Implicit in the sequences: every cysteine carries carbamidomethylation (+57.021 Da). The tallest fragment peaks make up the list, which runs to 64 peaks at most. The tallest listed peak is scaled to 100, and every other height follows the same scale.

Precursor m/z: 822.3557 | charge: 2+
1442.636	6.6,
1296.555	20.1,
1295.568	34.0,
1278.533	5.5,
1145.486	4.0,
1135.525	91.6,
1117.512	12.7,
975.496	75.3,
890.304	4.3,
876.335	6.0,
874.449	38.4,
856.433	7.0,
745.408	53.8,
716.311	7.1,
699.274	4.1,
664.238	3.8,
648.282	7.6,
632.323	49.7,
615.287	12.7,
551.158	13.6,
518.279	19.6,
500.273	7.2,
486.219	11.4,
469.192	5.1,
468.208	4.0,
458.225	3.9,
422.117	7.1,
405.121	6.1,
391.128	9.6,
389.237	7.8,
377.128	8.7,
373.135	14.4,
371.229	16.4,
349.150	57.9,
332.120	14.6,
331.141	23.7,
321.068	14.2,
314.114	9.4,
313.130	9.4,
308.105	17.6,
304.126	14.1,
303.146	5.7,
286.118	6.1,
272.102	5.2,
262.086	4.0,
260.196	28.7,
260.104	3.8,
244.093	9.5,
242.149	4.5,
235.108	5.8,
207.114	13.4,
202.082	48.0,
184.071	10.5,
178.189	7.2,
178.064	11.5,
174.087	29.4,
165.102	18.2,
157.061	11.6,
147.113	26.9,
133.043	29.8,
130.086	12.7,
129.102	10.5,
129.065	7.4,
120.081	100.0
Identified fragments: imm. F at 120.081 | y9 at 1135.525 | y8 at 975.496 | b3 at 349.150 | y6 at 745.408 | y5 at 632.323 | b2 at 202.082 | y7 at 874.449 | y10 at 1295.568 | imm. C(cam) at 133.043 | a2 at 174.087 | y2 at 260.196 | y1 at 147.113 | b3-H2O at 331.141 | y4 at 518.279 | internal-FC at 308.105 | y3-H2O at 371.229 | b3-NH3 at 332.120 | internal-NEE at 373.135 | internal-CC at 321.068 | internal-CCTE at 551.158 | internal-SF-CO at 207.114 | y9-H2O at 1117.512 | y1-NH3 at 130.086 | internal-ELNE at 486.219 | y1-H2O at 129.102 | b2-H2O at 184.071 | internal-CTE at 391.128 | internal-NE at 244.093 | y3 at 389.237 | y10^2+ at 648.282 | y4-H2O at 500.273 | internal-CCT at 422.117 | y7-H2O at 856.433 | y11 at 1442.636 | internal-SF at 235.108 | y10-NH3 at 1278.533 | internal-CT at 262.086 | internal-TELN at 458.225
What it could be:
#1 NSFCCTELNEEIK (0.99)
Formula: C67H106N18O26S2
Share of listed intensity explained: 83%
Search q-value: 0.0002
Observed mass: 1642.697 Da

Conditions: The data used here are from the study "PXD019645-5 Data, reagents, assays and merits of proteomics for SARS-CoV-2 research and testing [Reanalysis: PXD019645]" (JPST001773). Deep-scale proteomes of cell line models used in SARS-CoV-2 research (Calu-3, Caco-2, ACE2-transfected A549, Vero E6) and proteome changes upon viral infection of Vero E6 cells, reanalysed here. For digestion, trypsin was used. The measurements were made on Orbitrap Fusion Lumos.